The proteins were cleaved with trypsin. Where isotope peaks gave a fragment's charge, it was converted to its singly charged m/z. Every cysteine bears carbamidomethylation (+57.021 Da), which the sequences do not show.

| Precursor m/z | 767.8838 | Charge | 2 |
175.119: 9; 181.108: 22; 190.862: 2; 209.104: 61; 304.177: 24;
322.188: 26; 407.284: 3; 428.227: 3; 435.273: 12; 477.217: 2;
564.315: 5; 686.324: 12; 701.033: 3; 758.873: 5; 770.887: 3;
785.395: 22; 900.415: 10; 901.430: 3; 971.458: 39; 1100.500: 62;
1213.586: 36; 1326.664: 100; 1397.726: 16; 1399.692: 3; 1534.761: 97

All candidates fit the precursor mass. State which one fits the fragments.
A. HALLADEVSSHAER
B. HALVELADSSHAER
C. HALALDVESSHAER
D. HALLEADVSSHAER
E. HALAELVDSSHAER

Option D, HALLEADVSSHAER. Looking at matched b and y ions, we get 10 for A, 7 for B, 7 for C, 12 for D and 8 for E.

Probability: 99%
Assignments: 175.119 y1 | 181.108 a2 | 209.104 b2 | 304.177 b3-H2O | 322.188 b3 | 435.273 b4 | 564.315 b5 | 686.324 y6 | 758.873 p-H2O²⁺ | 785.395 y7 | 900.415 y8 | 971.458 y9 | 1100.500 y10 | 1213.586 y11 | 1326.664 y12 | 1534.761 p